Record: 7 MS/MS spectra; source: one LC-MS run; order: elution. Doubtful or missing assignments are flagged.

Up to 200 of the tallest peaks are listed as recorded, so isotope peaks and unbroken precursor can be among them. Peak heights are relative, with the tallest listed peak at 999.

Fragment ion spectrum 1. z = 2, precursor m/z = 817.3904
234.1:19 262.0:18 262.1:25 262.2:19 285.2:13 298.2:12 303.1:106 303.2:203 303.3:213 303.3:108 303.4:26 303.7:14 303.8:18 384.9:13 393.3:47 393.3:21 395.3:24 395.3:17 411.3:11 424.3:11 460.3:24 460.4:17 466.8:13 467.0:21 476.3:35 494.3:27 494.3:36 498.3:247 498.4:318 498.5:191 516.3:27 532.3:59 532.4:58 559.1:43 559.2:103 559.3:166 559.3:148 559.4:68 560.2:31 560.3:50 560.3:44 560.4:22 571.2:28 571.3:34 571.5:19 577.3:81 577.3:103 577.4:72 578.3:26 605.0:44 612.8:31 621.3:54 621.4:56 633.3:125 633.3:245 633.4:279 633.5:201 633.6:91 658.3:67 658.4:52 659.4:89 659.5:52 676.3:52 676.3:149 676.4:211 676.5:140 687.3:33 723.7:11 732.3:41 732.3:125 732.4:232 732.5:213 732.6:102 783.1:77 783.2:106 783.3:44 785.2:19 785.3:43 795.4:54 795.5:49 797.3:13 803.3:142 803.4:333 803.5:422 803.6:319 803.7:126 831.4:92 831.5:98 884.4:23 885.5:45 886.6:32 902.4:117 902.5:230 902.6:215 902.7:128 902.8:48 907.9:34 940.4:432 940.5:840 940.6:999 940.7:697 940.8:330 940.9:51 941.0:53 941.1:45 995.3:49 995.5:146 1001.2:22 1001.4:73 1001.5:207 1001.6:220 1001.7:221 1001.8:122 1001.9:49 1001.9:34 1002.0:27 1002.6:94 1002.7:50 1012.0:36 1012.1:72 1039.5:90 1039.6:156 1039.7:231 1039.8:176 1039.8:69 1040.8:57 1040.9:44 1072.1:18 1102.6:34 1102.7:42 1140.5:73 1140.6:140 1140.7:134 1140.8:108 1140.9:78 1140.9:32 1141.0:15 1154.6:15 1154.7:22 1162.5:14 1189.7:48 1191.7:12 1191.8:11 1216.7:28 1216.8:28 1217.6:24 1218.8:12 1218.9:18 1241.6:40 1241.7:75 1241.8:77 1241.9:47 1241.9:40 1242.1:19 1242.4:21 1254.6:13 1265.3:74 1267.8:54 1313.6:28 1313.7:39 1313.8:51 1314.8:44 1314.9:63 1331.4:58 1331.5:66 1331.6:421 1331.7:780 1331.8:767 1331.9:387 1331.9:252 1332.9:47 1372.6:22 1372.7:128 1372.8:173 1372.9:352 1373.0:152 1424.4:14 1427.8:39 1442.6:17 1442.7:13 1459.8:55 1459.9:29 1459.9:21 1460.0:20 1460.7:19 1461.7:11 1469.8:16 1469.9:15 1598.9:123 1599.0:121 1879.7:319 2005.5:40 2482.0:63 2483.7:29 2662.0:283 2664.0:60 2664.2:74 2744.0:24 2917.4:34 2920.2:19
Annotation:
y(8)+: 940.6
b(12)+: 1331.7
y(7)+: 803.5
y(12)+: 1372.9
y(5)+: 633.4
y(6)+: 732.4
y(9)+: 1039.7
b(8)+: 902.5
b(9)+: 1001.7
y(2)+: 303.3
b(6)-H2O+: 676.4
y(10)+: 1140.6
b(5)-H2O+: 577.3
b(7)+: 831.5
y(11)+: 1241.8
y(4)+: 532.3
y(11)++: 621.4
b(13)+: 1459.8
b(12)-H2O+: 1313.8
b(3)+: 393.3
b(10)+: 1102.7
b(4)+: 494.3
b(4)-H2O+: 476.3
b(11)+: 1216.7
y(10)++: 571.2
b(2)+: 262.1
b(8)-H2O+: 884.4
Proposed peptide: [+57.0215]-GFMTTVHAVTNDQR
Confidence: 0.30
Competing matches: something else (confidence 0.70)
Precursor neutral mass: 1632.766 Da

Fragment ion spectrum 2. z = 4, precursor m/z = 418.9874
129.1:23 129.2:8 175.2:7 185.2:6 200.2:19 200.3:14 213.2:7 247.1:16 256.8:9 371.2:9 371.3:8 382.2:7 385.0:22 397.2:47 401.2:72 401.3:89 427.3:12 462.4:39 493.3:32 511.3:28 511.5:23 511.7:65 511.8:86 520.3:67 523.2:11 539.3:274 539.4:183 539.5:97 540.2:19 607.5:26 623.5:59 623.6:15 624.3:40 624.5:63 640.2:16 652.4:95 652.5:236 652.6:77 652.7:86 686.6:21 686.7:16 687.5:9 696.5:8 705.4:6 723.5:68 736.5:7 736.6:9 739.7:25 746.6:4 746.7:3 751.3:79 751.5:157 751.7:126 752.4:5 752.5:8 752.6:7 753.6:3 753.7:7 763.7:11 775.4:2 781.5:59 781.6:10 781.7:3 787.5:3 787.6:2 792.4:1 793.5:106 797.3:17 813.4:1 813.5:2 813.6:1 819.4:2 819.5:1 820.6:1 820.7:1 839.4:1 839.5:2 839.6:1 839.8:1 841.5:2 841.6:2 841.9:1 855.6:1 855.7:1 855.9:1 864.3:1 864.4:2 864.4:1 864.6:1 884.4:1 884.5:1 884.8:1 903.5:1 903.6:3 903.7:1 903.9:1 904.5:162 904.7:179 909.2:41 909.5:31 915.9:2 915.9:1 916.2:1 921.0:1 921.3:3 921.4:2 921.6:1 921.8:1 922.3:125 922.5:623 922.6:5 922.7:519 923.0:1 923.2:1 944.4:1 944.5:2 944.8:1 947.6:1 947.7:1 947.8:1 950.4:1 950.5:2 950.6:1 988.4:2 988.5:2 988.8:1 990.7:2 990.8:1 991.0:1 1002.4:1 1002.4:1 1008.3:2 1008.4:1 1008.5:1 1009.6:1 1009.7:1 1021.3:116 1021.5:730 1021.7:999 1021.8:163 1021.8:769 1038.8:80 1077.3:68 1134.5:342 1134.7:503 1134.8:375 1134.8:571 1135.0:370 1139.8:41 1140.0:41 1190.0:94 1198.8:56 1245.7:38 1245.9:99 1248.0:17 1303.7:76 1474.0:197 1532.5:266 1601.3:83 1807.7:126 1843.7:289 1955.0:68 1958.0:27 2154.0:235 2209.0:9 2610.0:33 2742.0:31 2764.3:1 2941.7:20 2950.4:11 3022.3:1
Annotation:
y(8)+: 1021.7
y(7)+: 922.5
y(9)+: 1134.8
b(5)+: 539.3
b(6)+: 652.5
y(12)+: 1474.0
y(7)-H2O+: 904.7
b(7)+: 751.5
y(6)+: 793.5
y(10)-H2O+: 1245.9
y(8)++: 511.8
a(6)+: 624.5
y(10)-H2O++: 623.5
y(6)++: 397.2
Proposed peptide: AKPLEIVEDKDFLR
Confidence: 0.75
Competing matches: something else (confidence 0.25)
Precursor neutral mass: 1671.920 Da

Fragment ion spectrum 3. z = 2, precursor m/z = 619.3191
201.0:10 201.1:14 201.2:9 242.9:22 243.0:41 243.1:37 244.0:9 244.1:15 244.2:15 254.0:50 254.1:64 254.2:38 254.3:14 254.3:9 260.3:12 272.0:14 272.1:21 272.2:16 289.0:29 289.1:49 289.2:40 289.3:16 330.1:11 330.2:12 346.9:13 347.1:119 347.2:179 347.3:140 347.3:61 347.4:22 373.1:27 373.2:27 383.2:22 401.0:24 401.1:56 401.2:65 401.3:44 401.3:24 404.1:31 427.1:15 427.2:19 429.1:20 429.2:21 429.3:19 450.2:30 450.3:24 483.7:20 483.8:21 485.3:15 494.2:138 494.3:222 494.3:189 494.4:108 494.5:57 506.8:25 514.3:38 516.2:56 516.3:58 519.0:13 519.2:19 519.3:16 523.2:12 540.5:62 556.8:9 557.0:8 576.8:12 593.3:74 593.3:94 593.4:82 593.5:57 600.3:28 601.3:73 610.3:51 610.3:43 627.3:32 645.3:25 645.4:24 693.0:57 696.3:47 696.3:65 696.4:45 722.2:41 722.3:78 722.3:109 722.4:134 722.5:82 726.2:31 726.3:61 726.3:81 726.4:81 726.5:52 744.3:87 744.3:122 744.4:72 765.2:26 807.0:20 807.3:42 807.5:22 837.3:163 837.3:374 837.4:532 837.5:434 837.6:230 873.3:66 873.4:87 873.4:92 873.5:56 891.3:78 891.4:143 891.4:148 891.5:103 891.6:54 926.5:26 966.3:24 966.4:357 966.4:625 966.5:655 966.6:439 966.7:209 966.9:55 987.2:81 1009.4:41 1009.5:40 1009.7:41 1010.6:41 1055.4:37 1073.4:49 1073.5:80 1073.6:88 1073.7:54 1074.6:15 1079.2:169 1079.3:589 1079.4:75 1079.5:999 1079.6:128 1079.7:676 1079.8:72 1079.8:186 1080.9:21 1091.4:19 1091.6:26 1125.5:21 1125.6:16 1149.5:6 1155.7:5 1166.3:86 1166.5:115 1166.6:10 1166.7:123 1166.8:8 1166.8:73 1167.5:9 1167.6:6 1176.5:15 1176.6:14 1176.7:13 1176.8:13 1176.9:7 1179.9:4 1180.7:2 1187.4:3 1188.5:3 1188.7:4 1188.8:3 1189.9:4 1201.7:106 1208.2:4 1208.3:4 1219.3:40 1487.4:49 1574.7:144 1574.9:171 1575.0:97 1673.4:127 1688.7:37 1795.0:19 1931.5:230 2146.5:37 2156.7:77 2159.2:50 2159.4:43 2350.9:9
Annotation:
y(9)+: 1079.5
y(8)+: 966.5
y(7)+: 837.4
y(4)+: 494.3
y(3)+: 347.2
b(8)+: 891.4
y(6)+: 722.4
y(10)+: 1166.7
b(7)+: 744.3
y(5)+: 593.3
b(8)-H2O+: 873.4
b(10)-H2O+: 1073.6
b(7)-H2O+: 726.4
b(4)+: 401.2
b(3)-H2O+: 254.1
y(9)++: 540.5
b(5)+: 516.3
prec-H2O++: 610.3
y(2)-NH3+: 243.1
b(6)-H2O+: 627.3
a(4)+: 373.2
b(10)+: 1091.6
b(6)+: 645.3
b(4)-H2O+: 383.2
y(8)++: 483.8
b(3)+: 272.1
Proposed peptide: ASIEDEVFSIK
Confidence: 0.99
Modifications: none | Formula: C55H88N12O20 | From protein: Transcription termination/antitermination protein NusG (nusG, A0AAE2EHJ6) | Precursor neutral mass: 1236.624 Da | Termini: one end was not made by the enzyme

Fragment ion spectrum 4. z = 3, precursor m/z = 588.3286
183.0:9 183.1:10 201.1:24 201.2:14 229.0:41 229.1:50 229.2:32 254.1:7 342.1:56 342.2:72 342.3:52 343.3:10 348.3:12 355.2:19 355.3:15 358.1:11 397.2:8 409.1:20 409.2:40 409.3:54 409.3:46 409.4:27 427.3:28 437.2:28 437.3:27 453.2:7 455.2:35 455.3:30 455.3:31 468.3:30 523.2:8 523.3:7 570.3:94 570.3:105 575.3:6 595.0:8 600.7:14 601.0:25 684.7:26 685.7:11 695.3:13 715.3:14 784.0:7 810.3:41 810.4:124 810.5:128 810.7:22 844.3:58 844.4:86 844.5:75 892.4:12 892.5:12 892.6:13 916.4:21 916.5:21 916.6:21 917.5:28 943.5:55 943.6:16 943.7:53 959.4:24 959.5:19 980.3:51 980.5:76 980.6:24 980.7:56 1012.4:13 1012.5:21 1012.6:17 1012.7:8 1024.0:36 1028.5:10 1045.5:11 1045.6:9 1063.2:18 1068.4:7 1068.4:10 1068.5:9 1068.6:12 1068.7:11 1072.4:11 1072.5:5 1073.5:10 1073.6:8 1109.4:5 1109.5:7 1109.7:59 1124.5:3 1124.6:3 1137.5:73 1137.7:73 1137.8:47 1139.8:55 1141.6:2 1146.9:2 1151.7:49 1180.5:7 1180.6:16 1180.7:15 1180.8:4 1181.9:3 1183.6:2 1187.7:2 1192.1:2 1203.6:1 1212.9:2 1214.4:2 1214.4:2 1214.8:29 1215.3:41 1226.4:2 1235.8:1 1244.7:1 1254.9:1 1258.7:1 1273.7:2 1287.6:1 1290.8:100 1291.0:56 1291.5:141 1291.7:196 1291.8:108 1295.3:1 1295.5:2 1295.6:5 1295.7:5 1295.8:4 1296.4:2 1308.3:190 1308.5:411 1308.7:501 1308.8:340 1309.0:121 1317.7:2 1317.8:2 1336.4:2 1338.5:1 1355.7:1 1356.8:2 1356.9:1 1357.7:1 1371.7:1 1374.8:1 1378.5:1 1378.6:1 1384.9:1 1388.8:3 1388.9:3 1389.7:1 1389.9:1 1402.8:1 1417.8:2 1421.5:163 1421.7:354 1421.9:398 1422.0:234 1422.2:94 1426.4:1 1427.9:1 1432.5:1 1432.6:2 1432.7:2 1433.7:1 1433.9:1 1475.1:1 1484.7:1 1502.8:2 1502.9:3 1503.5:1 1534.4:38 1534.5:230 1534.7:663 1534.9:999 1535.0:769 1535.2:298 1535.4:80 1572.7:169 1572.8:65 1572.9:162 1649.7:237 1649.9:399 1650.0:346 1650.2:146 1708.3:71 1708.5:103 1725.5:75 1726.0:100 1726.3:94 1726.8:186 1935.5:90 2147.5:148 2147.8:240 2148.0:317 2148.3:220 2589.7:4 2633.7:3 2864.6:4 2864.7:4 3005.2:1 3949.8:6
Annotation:
y(14)+: 1534.9
y(12)+: 1308.7
y(15)+: 1649.9
y(13)+: 1421.9
y(12)-NH3+: 1291.7
y(7)+: 810.5
y(9)+: 980.5
b(3)+: 342.2
y(10)+: 1109.7
b(2)+: 229.1
b(4)+: 455.2
a(4)+: 427.3
Proposed peptide: IDLIQAEGINN[+0.9840]LIHAK
Confidence: 0.50
Competing matches: IDLIQAEGIN[+0.9840]NLIHAK (confidence 0.45)
These differ only in where the modification sits.
From protein: tRNA modification GTPase MnmE (mnmE, Q6MUE7) | Precursor neutral mass: 1761.964 Da

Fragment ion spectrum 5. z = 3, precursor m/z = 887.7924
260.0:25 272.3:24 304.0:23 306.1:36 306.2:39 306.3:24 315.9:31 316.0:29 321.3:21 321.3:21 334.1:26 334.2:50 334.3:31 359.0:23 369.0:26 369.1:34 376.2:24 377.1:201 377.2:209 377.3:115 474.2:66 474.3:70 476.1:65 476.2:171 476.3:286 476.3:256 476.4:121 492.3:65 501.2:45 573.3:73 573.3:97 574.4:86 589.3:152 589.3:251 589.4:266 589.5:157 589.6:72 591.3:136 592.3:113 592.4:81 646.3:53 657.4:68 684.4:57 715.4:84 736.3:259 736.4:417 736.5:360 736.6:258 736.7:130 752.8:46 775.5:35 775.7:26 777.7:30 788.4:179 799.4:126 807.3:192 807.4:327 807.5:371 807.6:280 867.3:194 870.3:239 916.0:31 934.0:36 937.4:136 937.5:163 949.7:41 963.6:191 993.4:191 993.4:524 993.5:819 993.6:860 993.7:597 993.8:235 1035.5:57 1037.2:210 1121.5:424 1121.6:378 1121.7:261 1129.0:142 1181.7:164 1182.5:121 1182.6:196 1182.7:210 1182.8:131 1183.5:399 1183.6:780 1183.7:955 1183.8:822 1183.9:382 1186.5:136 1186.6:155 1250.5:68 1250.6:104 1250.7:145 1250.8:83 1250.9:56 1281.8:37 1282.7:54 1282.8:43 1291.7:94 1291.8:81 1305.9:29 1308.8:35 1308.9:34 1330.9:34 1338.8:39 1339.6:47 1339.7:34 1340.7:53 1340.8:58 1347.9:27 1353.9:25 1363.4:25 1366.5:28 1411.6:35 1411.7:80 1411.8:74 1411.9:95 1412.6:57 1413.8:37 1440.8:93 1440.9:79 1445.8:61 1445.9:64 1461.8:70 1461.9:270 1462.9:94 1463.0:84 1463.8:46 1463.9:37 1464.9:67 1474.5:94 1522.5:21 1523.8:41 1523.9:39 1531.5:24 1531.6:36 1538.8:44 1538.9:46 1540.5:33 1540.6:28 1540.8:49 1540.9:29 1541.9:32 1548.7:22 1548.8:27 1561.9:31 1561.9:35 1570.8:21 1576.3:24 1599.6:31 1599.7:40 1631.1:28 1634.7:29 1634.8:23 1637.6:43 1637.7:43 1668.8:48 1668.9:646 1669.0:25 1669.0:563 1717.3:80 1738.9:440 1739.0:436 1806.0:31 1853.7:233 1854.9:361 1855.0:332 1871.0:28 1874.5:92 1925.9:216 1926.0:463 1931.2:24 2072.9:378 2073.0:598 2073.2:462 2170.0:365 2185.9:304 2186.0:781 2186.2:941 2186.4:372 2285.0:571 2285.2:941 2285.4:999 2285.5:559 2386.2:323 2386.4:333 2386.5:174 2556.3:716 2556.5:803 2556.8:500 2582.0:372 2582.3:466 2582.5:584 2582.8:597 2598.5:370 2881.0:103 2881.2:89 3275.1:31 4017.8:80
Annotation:
b(22)+: 2285.4
b(21)+: 2186.2
y(9)+: 993.6
b(16)+: 1668.9
b(20)+: 2073.0
b(19)+: 1926.0
y(17)+: 1738.9
y(11)+: 1121.5
y(6)+: 736.4
y(7)+: 807.5
b(18)+: 1854.9
b(23)+: 2386.4
y(4)+: 476.3
y(5)+: 589.4
y(17)++: 870.3
b(20)++: 1037.2
y(3)+: 377.2
b(19)++: 963.6
y(12)+: 1250.7
b(15)++: 799.4
b(13)+: 1411.9
b(12)+: 1340.8
b(14)+: 1540.8
y(16)+: 1637.7
b(14)-NH3+: 1523.8
y(24)++: 1281.8
y(6)++: 369.0
b(3)+: 376.2
Proposed peptide: VYIHSPIITSNDAEGAGEAFLVTTR
Confidence: 0.90
Modifications: none | Formula: C118H185N31O39 | From protein: Asparagine--tRNA ligase (asnS, Q6MUF2) | Precursor neutral mass: 2660.355 Da | Termini: one end was not made by the enzyme

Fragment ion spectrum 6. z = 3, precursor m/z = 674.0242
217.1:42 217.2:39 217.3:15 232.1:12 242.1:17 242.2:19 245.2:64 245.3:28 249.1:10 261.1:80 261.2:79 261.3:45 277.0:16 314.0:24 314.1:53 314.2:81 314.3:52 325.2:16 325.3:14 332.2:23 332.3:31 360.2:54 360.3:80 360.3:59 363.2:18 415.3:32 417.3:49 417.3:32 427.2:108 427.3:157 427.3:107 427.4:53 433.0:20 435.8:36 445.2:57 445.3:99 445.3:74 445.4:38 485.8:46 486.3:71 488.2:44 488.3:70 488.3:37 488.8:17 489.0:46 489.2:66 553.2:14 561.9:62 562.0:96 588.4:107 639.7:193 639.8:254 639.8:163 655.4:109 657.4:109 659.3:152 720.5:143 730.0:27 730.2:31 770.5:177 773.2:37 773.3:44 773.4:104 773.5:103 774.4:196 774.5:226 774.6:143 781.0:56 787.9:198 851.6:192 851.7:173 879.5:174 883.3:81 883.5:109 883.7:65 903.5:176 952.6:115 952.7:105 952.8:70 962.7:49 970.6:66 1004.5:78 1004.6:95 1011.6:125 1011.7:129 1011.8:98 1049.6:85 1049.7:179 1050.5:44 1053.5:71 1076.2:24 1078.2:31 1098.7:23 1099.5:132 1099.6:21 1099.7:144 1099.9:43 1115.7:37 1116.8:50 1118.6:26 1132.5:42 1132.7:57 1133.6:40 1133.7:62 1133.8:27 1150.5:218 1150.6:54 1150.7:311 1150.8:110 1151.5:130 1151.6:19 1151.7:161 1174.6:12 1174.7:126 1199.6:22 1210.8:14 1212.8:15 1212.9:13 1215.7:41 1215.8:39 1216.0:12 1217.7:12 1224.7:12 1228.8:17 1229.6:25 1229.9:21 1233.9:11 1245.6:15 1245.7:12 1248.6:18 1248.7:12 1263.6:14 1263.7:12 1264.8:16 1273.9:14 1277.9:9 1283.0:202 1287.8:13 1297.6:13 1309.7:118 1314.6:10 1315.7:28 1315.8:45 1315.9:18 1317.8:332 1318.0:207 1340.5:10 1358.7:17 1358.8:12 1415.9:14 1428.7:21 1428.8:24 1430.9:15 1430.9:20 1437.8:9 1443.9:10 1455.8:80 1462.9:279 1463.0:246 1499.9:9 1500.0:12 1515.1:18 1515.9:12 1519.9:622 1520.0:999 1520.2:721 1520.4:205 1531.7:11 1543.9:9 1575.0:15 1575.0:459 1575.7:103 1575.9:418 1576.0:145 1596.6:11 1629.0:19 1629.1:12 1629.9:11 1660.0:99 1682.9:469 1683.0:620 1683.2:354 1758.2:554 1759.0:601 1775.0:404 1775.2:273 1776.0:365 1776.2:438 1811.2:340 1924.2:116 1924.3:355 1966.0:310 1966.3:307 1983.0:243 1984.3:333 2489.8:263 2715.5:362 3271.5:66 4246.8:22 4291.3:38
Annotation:
y(14)+: 1575.0
y(16)+: 1775.0
y(10)+: 1150.7
y(14)++: 787.9
b(8)-H2O+: 851.6
y(9)+: 1049.7
b(4)-H2O+: 427.3
y(6)+: 659.3
b(10)-H2O+: 1099.7
b(9)-H2O+: 952.6
y(7)+: 773.4
b(4)+: 445.3
b(15)+: 1660.0
y(2)+: 261.1
y(3)+: 360.3
y(4)+: 488.3
b(9)+: 970.6
b(2)+: 245.2
y(10)-NH3+: 1133.7
y(10)-H2O+: 1132.7
b(3)-H2O+: 314.3
b(9)++: 485.8
y(9)+ 13C: 1050.5
a(2)+: 217.2
a(4)+: 417.3
b(3)+: 332.3
y(11)+: 1263.7
Proposed peptide: IMSIPTLITFENGNQVNK isolated at M+1
Confidence: 0.95
Modifications: none | Formula: C89H147N23O28S | From protein: Thioredoxin (trxA, A0AAE2EII2) | Precursor neutral mass: 2019.051 Da (M+1 peak)

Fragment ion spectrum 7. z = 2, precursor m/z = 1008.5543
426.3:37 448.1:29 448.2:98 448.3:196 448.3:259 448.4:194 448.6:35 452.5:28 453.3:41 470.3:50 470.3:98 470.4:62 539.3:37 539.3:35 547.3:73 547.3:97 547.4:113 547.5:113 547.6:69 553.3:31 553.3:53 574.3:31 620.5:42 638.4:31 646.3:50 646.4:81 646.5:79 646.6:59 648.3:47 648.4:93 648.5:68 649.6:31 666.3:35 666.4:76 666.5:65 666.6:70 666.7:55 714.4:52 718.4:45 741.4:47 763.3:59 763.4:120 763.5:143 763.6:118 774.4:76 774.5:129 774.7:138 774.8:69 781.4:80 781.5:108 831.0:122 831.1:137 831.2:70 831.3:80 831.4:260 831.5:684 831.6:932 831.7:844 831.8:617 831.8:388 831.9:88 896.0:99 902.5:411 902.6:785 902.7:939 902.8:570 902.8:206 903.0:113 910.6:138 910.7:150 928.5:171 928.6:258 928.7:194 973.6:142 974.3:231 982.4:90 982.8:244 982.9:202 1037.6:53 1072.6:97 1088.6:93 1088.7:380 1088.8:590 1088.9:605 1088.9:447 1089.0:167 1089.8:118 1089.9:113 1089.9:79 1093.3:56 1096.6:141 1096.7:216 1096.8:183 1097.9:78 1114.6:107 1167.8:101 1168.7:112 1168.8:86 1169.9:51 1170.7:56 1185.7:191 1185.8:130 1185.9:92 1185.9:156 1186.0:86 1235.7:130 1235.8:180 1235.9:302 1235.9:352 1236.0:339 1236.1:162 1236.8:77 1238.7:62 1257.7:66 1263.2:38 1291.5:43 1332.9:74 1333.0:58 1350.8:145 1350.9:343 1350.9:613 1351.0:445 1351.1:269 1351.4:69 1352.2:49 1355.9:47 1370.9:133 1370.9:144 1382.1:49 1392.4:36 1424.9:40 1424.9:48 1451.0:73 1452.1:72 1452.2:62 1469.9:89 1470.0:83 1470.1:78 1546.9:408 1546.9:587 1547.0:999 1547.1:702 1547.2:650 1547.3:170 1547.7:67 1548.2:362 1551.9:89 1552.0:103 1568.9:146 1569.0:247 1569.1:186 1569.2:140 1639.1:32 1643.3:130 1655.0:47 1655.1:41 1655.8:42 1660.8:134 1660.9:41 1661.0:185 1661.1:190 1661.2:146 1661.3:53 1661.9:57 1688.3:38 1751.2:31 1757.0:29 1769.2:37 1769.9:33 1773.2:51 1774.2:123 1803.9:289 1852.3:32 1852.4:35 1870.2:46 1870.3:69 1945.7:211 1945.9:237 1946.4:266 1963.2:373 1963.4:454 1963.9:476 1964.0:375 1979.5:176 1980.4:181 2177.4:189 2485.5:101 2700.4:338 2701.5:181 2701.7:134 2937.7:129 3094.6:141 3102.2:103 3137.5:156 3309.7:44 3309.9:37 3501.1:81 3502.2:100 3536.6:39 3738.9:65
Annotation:
y(15)+: 1547.0
y(9)+: 902.7
y(8)+: 831.6
y(13)+: 1350.9
y(11)+: 1088.9
y(12)+: 1235.9
y(4)+: 448.3
b(8)+: 928.6
b(15)+: 1569.0
b(10)-H2O+: 1096.7
b(11)+: 1185.7
y(16)+: 1661.1
b(8)-H2O+: 910.7
b(13)+: 1370.9
b(7)-H2O+: 763.5
y(7)+: 774.7
y(16)++: 831.1
y(17)+: 1774.2
y(5)+: 547.5
b(11)-NH3+: 1168.7
b(7)+: 781.5
b(10)+: 1114.6
b(15)-NH3+: 1552.0
b(11)-H2O+: 1167.8
b(4)+: 470.3
b(6)-H2O+: 648.4
b(14)+: 1469.9
y(6)+: 646.4
b(6)+: 666.4
y(13)-H2O+: 1332.9
b(4)-NH3+: 453.3
b(17)+: 1769.2
b(18)-H2O+: 1852.3
b(16)-NH3+: 1639.1
b(17)-H2O+: 1751.2
a(6)+: 638.4
y(17)-NH3+: 1757.0
b(4)-H2O+: 452.5
Proposed peptide: EIINPVDFSVAGQVVSLTK
Confidence: 0.90
Modifications: none | Formula: C91H150N22O29 | From protein: NADP-dependent glyceraldehyde-3-phosphate dehydrogenase (gapN, A0AAE2EJ73) | Precursor neutral mass: 2015.094 Da | Termini: one end was not made by the enzyme

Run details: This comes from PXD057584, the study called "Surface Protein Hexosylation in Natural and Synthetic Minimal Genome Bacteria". The study covers Mycoplasmoides genitalium G37 and Mycoplasma mycoides subsp. capri str. GM12. Proteins were subjected to digestion with trypsin. The experiment used LTQ Orbitrap Velos Pro as its mass spectrometer. Fragment m/z values are accurate only to about 0.5.